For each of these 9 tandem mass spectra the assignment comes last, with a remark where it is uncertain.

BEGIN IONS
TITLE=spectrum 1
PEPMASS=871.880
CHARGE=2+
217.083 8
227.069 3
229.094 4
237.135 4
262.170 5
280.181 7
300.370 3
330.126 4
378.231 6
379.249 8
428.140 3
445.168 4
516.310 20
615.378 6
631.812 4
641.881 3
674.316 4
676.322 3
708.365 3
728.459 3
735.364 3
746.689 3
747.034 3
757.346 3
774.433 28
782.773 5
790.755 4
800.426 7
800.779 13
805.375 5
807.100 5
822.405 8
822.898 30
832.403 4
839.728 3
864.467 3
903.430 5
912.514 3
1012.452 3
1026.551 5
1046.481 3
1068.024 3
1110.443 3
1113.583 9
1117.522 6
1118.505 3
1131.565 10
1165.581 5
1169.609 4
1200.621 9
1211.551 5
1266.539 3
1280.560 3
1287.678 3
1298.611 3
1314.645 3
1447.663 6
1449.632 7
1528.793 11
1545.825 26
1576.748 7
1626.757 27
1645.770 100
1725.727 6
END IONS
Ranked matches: {"SENNSSNS[+79.9663]DIVHVEK[+4.0251]": "fairly high, 95%"}
Peak labels: 217.083 -> b(2) | 262.170 -> y(2)-H2O | 280.181 -> y(2) | 379.249 -> y(3) | 428.140 -> b(4)-NH3 | 445.168 -> b(4) | 516.310 -> y(4) | 615.378 -> y(5) | 728.459 -> y(6) | 822.898 -> precursor-H3PO4^2 | 912.514 -> y(8)-H3PO4 | 1026.551 -> y(9)-H3PO4 | 1113.583 -> y(10)-H3PO4 | 1200.621 -> y(11)-H3PO4 | 1211.551 -> y(10) | 1266.539 -> b(12)-H3PO4 | 1298.611 -> y(11) | 1314.645 -> y(12)-H3PO4

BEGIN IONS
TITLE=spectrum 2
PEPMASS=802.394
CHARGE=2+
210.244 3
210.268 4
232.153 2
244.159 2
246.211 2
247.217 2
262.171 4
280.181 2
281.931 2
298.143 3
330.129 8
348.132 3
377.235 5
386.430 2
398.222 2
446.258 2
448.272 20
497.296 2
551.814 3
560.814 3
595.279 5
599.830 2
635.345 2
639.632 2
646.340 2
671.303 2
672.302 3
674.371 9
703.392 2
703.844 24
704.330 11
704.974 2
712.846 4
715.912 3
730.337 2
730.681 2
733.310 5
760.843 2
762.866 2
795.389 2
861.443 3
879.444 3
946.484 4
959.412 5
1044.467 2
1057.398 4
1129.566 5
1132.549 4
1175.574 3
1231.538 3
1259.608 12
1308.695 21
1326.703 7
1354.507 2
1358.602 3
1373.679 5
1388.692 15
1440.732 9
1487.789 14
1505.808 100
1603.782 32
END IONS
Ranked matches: {"K[+4.0251]LGAGEGGEASVS[+79.9663]PEK[+4.0251]": "medium, 75%", "K[+4.0251]LGAGEGGEAS[+79.9663]VSPEK[+4.0251]": "very low, 10%"}
Peak labels for the leading candidate: 246.211 -> b(2) | 262.171 -> y(2)-H2O | 280.181 -> y(2) | 377.235 -> y(3) | 446.258 -> y(4)-H3PO4 | 674.371 -> b(8) | 703.392 -> y(7)-H3PO4 | 730.337 -> y(6) | 946.484 -> y(10)-H3PO4 | 1044.467 -> y(10) | 1129.566 -> b(13)-H3PO4 | 1132.549 -> y(12)-H3PO4 | 1358.602 -> y(14) | 1373.679 -> y(15)-H3PO4 | 1603.782 -> precursor

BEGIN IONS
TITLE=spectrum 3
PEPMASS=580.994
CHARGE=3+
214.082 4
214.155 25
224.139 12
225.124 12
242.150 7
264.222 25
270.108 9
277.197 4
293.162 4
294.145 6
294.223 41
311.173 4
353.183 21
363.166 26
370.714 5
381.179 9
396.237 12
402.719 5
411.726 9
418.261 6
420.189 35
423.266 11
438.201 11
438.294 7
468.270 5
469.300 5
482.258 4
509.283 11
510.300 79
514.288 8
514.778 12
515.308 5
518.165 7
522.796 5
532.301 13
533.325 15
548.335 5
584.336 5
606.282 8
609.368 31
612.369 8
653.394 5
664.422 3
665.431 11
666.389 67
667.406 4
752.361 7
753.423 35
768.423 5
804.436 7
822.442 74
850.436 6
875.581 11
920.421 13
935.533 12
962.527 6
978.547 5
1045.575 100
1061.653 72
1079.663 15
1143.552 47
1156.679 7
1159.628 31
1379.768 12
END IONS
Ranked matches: {"K[+4.0251]GVEPS[+79.9663]PSPIK[+4.0251]PGDIK[+4.0251]": "low, 40%", "K[+4.0251]GVEPSPS[+79.9663]PIK[+4.0251]PGDIK[+4.0251]": "very low, 30%"}
Peak labels for the leading candidate: 264.222 -> y(2) | 381.179 -> b(7)-H2O^2 | 418.261 -> b(4) | 438.294 -> y(8)^2 | 515.308 -> b(5) | 533.325 -> y(5) | 548.335 -> precursor-H3PO4^3 | 584.336 -> b(6)-H3PO4 | 768.423 -> b(8)-H3PO4 | 875.581 -> y(8) | 978.547 -> b(10)-H3PO4 | 1379.768 -> b(14)-H3PO4

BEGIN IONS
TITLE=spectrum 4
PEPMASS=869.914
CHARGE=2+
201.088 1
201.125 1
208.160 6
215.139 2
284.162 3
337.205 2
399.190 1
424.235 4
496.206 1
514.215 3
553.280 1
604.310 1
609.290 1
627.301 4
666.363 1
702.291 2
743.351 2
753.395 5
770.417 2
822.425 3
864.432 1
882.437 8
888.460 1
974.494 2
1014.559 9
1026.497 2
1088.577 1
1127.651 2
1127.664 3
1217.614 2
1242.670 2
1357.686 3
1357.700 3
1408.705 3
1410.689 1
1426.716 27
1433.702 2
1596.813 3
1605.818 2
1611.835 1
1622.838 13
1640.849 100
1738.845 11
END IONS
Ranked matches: {"TLS[+79.9663]DDIK[+4.0251]ESLESEGK[+4.0251]": "high, 98%"}
Peak labels: 208.160 -> y(2) | 215.139 -> b(2) | 284.162 -> b(3)-H3PO4 | 337.205 -> y(3) | 399.190 -> b(4)-H3PO4 | 424.235 -> y(4) | 514.215 -> b(5)-H3PO4 | 553.280 -> y(5) | 627.301 -> b(6)-H3PO4 | 666.363 -> y(6) | 753.395 -> y(7) | 864.432 -> y(8)-H2O | 882.437 -> y(8) | 888.460 -> b(8)-H3PO4 | 1014.559 -> y(9) | 1088.577 -> b(10)-H3PO4 | 1127.651 -> y(10) | 1217.614 -> b(11)-H3PO4 | 1242.670 -> y(11) | 1357.700 -> y(12) | 1426.716 -> y(13)-H3PO4 | 1433.702 -> b(13)-H3PO4

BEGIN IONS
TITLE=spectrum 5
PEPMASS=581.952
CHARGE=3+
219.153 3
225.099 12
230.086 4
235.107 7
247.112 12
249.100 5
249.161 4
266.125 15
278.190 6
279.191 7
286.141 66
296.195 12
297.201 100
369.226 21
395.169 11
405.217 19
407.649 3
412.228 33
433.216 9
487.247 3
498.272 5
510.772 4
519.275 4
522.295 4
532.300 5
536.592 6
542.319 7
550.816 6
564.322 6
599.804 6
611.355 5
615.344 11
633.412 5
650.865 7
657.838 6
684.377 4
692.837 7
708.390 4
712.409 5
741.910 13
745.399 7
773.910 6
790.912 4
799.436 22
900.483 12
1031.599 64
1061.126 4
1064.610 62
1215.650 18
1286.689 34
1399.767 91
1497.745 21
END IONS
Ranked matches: {"VM[+15.9949]LADS[+79.9663]PR[+6.0201]EESNK[+4.0251]R[+6.0201]": "fairly high, 85%"}
Peak labels: 247.112 -> b(2) | 249.161 -> y(4)-NH3^2 | 550.816 -> y(9)-H3PO4^2 | 599.804 -> y(9)^2 | 692.837 -> y(11)^2 | 773.910 -> y(13)-H3PO4^2 | 1031.599 -> y(8) | 1215.650 -> y(10)-H3PO4 | 1286.689 -> y(11)-H3PO4 | 1399.767 -> y(12)-H3PO4 | 1497.745 -> y(12)

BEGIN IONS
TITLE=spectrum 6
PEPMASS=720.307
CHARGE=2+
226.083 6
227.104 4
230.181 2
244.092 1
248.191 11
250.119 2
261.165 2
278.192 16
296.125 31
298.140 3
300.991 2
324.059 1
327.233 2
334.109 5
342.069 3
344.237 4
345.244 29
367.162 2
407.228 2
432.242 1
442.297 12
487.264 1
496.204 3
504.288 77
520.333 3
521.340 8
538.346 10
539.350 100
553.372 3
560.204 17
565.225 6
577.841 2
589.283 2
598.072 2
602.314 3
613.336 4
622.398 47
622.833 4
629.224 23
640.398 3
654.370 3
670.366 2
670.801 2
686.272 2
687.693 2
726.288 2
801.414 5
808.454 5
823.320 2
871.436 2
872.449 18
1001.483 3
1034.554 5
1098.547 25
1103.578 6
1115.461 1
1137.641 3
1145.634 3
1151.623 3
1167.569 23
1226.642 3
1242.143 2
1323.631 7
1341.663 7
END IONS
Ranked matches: {"SSS[+79.9663]PEAM[+15.9949]DPPPPK[+4.0251]": "medium, 70%", "SS[+79.9663]SPEAM[+15.9949]DPPPPK[+4.0251]": "very low, 15%", "S[+79.9663]SSPEAM[+15.9949]DPPPPK[+4.0251]": "very low, 10%"}
Peak labels for the leading candidate: 230.181 -> y(2)-H2O | 244.092 -> b(3)-H3PO4 | 248.191 -> y(2) | 298.140 -> int(PEA) | 324.059 -> b(3)-H2O | 327.233 -> y(3)-H2O | 334.109 -> int(AM[+15.9949]D) | 342.069 -> b(3) | 345.244 -> y(3) | 442.297 -> y(4) | 539.350 -> y(5) | 560.204 -> int(PEAM[+15.9949]D) | 801.414 -> y(7) | 808.454 -> y(8)-CH4SO | 872.449 -> y(8) | 1034.554 -> y(10)-CH4SO | 1098.547 -> y(10) | 1167.569 -> y(11)-H3PO4

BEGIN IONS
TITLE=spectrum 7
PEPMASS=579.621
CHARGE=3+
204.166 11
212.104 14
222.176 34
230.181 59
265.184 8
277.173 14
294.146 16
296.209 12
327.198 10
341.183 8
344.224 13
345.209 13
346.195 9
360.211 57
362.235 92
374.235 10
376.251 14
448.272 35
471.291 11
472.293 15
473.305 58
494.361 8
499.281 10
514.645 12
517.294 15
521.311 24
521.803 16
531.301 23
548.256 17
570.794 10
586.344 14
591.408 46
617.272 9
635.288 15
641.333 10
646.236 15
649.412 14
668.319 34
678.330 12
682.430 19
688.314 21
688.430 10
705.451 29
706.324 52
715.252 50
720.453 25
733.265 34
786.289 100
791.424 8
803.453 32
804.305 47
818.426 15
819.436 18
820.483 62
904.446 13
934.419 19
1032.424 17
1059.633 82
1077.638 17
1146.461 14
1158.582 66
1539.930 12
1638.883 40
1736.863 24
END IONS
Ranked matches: {"R[+6.0201]NS[+79.9663]SDSAIDNPK[+4.0251]PNK[+4.0251]": "medium, 70%", "R[+6.0201]NSS[+79.9663]DSAIDNPK[+4.0251]PNK[+4.0251]": "very low, 25%"}
Peak labels for the leading candidate: 212.104 -> int(NP) | 230.181 -> int(PK[+4.0251]) | 265.184 -> y(2) | 277.173 -> b(2) | 296.209 -> y(5)^2 | 344.224 -> y(3)-H2O | 345.209 -> y(3)-NH3 | 346.195 -> b(3)-H3PO4 | 362.235 -> y(3) | 494.361 -> y(4) | 548.256 -> b(5)-H3PO4 | 591.408 -> y(5) | 635.288 -> b(6)-H3PO4 | 646.236 -> b(5) | 688.314 -> b(12)^2 | 688.430 -> y(6)-NH3 | 705.451 -> y(6) | 706.324 -> b(7)-H3PO4 | 715.252 -> b(6)-H2O | 733.265 -> b(6) | 786.289 -> b(7)-H2O | 803.453 -> y(7)-NH3 | 804.305 -> b(7) | 820.483 -> y(7) | 1032.424 -> b(9) | 1146.461 -> b(10) | 1736.863 -> precursor

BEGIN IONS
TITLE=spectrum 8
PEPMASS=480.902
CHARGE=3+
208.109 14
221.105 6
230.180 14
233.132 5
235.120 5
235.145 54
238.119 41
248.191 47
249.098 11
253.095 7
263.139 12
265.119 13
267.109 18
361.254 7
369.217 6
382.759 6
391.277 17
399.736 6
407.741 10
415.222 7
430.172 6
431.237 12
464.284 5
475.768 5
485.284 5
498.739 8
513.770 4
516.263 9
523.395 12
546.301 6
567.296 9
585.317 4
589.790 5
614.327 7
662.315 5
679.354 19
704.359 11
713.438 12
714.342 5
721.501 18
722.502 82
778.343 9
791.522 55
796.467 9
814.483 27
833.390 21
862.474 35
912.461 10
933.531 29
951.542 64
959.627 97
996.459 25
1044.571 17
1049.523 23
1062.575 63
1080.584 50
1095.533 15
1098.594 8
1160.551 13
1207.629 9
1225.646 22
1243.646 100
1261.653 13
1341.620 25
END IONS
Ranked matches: {"VYEHTSR[+6.0201]FS[+79.9663]PK[+4.0251]": "fairly high, 90%", "VYEHTS[+79.9663]R[+6.0201]FSPK[+4.0251]": "very low, 5%"}
Peak labels for the leading candidate: 230.180 -> y(2)-H2O | 235.145 -> a(2) | 248.191 -> y(2) | 263.139 -> b(2) | 265.119 -> b(4)^2 | 407.741 -> y(7)-H3PO4^2 | 430.172 -> int(YEH) | 464.284 -> y(4)-H3PO4 | 516.263 -> y(8)-H2O^2 | 589.790 -> y(9)^2 | 662.315 -> y(10)-H2O^2 | 713.438 -> y(6)-H3PO4 | 814.483 -> y(7)-H3PO4 | 912.461 -> y(7) | 951.542 -> y(8)-H3PO4 | 1049.523 -> y(8) | 1080.584 -> y(9)-H3PO4 | 1095.533 -> b(9)-H3PO4 | 1160.551 -> y(9)-H2O | 1243.646 -> y(10)-H3PO4 | 1341.620 -> y(10)

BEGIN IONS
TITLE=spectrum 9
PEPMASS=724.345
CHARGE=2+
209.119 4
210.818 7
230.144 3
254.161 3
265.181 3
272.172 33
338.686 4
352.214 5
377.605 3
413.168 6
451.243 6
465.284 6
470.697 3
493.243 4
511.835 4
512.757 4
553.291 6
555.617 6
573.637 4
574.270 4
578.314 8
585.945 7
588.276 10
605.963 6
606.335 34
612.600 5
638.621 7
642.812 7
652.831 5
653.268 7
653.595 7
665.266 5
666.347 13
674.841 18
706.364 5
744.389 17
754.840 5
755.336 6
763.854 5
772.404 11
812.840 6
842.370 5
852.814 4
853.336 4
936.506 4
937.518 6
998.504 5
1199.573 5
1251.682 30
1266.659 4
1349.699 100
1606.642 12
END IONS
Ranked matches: {"ISQR[+6.0201]DPS[+79.9663]PESNK[+4.0251]": "fairly high, 90%"}
Peak labels: 265.181 -> y(2) | 352.214 -> y(3) | 413.168 -> y(7)-NH3^2 | 578.314 -> y(5) | 606.335 -> b(5) | 744.389 -> y(7)-H3PO4 | 772.404 -> b(7)-H3PO4 | 842.370 -> y(7) | 998.504 -> b(9)-H3PO4 | 1199.573 -> b(11)-H3PO4

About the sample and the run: Organism of origin: Homo sapiens. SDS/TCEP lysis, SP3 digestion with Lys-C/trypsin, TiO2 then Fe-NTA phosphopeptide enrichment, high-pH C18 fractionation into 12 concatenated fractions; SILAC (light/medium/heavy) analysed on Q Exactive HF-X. Proteins were proteolysed with trypsin. Instrument used: Q Exactive HF-X. The software merged each recognised isotope cluster into one peak at charge 1.